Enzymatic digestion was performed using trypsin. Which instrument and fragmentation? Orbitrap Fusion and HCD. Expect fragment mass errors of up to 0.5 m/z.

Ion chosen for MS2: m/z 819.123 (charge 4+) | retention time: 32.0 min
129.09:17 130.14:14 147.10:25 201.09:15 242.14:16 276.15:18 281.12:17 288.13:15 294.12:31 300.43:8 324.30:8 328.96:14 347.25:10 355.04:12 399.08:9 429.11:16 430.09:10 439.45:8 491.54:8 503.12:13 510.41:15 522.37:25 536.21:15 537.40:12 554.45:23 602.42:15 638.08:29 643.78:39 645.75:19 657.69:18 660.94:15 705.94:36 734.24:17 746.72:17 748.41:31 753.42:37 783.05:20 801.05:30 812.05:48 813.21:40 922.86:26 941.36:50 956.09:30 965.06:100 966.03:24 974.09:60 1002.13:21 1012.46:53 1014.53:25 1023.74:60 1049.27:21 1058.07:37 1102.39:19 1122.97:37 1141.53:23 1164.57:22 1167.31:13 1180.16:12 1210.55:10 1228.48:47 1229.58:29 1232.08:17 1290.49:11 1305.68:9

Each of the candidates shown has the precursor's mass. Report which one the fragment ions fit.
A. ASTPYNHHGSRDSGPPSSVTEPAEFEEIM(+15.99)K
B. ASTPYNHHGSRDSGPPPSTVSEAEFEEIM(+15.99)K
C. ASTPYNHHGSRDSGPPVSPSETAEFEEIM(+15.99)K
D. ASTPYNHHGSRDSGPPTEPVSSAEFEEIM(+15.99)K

The peptide is ASTPYNHHGSRDSGPPPSTVSEAEFEEIM(+15.99)K (B). Tally of matched b and y ions: 15 for A, 18 for B, 14 for C and 15 for D.

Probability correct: 99%
What each peak is: 129.09 (y1-18) | 147.10 (y1) | 242.14 (b3-18) | 276.15 (y2-18) | 294.12 (y2) | 522.37 (b15(3+)) | 536.21 (y4) | 705.94 (b13(2+)) | 734.24 (b14(2+)) | 783.05 (b15(2+)) | 941.36 (y7) | 965.06 (b19-18(2+)) | 974.09 (b19(2+)) | 1012.46 (y8) | 1014.53 (b20-18(2+)) | 1023.74 (b20(2+)) | 1058.07 (b21-18(2+)) | 1122.97 (b22-18(2+) or b22-17(2+)) | 1141.53 (y9) | 1167.31 (b23(2+)) | 1210.55 (y10-18) | 1228.48 (y10) | 1229.58 (y10 isotope)